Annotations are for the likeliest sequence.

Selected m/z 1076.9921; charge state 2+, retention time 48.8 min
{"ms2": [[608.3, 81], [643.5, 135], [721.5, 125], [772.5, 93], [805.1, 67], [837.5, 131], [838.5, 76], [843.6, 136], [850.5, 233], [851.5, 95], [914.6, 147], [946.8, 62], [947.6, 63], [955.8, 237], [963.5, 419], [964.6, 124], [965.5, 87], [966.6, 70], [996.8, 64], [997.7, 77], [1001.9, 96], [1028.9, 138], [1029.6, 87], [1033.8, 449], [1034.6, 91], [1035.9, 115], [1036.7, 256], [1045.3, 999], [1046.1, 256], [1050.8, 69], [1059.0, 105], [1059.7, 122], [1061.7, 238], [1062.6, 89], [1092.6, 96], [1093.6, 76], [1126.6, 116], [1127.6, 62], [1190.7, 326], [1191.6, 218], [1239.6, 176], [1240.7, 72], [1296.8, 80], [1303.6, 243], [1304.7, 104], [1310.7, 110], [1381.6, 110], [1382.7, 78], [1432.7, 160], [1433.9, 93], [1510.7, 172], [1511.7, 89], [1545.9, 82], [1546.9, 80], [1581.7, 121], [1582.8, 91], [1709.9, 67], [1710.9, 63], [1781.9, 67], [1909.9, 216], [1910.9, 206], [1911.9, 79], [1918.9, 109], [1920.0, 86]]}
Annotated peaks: [(643.5, "y6"), (772.5, "y7"), (843.6, "y8"), (914.6, "y9"), (1061.7, "y10"), (1190.7, "y11"), (1303.6, "y12"), (1432.7, "y13"), (1545.9, "y14"), (1918.9, "y17"), (608.3, "b5"), (721.5, "b6"), (850.5, "b7"), (963.5, "b8"), (1092.6, "b9"), (1239.6, "b10"), (1310.7, "b11"), (1381.6, "b12"), (1510.7, "b13"), (1581.7, "b14"), (1709.9, "b15"), (1909.9, "b17"), (851.5, "b7 iso1"), (964.6, "b8 iso1"), (1062.6, "y10 iso1"), (1093.6, "b9 iso1"), (1191.6, "y11 iso1"), (1240.7, "b10 iso1"), (1304.7, "y12 iso1"), (1382.7, "b12 iso1"), (1433.9, "y13 iso1"), (1511.7, "b13 iso1"), (1546.9, "y14 iso1"), (1582.8, "b14 iso1"), (1710.9, "b15 iso1"), (1910.9, "b17 iso1"), (1920.0, "y17 iso1")]
ID: PHDEELEIEM[+15.9949]AAEAQAEPK
How sure: confident
Mods: oxidation on M10
Elemental formula: C90H141N23O36S
Calculated monoisotopic mass: 2151.9630 Da
Precursor error: +3.1 ppm
Share of listed intensity explained: 56%
Bond coverage: 13 of 18
Neutral mass: 2151.970 Da
Order not fixed by the main ion series: P1-H2, D3-E5, A16-E17, P18-K19

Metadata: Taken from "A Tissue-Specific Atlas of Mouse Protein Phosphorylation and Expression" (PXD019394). The sample is from Mus musculus. The sample: run type: fraction series; material: brain; extract: whole proteome, in-gel tryptic digest; fraction: 2. The proteins had been digested by trypsin. Data were collected with CID fragmentation on LTQ Orbitrap. Fragments were measured at unit resolution, so match them within 0.5 m/z.